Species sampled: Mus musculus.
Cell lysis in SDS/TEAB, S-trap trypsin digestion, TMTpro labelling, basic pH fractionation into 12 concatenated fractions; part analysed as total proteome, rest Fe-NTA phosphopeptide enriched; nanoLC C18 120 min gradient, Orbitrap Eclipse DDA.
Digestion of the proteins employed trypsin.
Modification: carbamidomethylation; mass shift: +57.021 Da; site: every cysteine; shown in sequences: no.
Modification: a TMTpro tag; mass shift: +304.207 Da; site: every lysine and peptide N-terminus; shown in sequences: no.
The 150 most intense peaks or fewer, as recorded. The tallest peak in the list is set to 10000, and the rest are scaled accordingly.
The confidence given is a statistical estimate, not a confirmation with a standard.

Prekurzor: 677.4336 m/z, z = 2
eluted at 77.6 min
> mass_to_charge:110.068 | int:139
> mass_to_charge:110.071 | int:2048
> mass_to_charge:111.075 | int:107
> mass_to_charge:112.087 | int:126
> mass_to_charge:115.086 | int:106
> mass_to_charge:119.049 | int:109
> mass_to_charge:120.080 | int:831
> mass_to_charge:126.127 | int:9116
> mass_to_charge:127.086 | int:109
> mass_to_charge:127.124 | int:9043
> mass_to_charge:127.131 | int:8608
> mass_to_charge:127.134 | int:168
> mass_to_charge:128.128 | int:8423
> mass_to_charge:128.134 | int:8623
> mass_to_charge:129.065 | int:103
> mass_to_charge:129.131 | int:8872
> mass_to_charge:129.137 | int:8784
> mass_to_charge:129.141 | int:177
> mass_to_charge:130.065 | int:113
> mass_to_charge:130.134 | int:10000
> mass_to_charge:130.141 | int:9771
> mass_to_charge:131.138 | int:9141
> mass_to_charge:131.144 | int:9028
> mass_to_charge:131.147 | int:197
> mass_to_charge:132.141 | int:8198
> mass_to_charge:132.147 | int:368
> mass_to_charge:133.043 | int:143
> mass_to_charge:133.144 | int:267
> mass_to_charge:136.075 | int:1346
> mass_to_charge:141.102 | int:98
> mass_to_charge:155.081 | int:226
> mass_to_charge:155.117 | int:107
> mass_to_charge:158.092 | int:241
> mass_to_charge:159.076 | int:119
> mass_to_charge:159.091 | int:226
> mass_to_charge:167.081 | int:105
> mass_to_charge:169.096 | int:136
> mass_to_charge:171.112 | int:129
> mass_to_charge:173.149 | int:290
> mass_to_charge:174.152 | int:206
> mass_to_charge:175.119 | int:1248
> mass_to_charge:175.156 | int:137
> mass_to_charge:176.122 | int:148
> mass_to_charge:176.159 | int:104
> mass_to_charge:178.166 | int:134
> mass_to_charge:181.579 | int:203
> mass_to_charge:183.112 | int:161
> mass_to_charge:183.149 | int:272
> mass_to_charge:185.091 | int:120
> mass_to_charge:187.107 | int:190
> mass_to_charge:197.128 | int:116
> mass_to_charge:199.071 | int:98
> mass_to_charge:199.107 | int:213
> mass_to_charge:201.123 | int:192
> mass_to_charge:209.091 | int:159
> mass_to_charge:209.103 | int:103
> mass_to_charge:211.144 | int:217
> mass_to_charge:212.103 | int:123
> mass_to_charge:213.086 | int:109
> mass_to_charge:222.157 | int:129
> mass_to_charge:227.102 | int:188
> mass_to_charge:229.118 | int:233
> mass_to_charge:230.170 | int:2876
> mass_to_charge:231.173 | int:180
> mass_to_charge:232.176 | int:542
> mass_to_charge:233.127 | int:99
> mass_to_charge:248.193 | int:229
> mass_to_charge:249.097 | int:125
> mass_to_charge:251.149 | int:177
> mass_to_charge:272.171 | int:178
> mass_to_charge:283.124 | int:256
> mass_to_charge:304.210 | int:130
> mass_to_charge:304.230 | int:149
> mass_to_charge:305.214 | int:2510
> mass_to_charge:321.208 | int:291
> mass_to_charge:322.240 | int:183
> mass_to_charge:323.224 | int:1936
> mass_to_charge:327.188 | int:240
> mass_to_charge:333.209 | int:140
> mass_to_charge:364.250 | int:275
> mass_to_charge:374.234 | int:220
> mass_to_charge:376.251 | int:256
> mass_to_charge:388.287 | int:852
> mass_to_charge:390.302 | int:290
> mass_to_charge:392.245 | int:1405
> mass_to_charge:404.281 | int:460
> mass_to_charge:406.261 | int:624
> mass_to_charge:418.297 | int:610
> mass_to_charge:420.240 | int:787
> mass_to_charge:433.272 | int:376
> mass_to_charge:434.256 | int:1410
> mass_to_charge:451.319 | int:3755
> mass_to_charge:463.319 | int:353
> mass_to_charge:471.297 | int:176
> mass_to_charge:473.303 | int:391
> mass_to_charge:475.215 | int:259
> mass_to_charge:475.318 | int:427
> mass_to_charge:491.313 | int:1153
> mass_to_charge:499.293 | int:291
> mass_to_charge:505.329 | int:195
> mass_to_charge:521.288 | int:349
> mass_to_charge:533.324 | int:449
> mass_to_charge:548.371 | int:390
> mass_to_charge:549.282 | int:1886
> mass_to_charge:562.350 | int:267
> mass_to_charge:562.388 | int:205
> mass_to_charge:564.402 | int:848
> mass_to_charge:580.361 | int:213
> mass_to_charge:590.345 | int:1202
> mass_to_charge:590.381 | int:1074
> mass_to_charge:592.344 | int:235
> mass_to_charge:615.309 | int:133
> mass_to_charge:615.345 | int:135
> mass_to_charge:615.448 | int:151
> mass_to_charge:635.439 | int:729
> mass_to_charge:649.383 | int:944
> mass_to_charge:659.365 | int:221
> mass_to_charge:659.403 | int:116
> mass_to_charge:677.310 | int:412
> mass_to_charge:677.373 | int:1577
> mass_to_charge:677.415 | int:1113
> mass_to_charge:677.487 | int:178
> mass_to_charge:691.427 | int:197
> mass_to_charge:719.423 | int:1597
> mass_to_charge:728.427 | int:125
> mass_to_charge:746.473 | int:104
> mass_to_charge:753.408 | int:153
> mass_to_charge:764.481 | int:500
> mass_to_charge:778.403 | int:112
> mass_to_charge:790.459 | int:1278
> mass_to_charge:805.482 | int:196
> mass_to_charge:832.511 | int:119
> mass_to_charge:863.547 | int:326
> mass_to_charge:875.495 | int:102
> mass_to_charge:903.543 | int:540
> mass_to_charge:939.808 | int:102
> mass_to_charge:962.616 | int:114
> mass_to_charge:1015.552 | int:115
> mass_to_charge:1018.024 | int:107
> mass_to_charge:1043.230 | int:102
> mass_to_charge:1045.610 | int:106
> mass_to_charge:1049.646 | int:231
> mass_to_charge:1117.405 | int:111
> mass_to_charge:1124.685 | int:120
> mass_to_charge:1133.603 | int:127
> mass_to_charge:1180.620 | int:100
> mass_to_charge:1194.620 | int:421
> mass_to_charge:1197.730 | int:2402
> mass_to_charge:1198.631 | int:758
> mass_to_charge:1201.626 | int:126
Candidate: SVVEALK (near certain)
Intensity explained: 75%
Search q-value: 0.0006
Protein: Ribosome-recycling factor, mitochondrial (Mrrf, Q9D6S7)
Organism: Mus musculus
Measured neutral mass: 1352.853 Da
Residues the ladder does not order: none
Peak assignments:
130.134 → reporter
130.141 → reporter
131.138 → reporter
126.127 → reporter
127.124 → reporter
131.144 → reporter
129.131 → reporter
129.137 → reporter
128.134 → reporter
127.131 → reporter
128.128 → reporter
132.141 → reporter
451.319 → y1
305.214 → cleaved tag
719.423 → b4
392.245 → b1
790.459 → b5
491.313 → b2
590.381 → b3
564.402 → y2
635.439 → y3
903.543 → b6
764.481 → y4
473.303 → b2-H2O
132.147 → reporter
463.319 → a2
863.547 → y5
364.250 → a1
133.144 → reporter
374.234 → y4-NH3(2+)
562.388 → a3
131.147 → reporter
691.427 → a4
129.141 → reporter
127.134 → reporter
962.616 → y6
746.473 → y4-H2O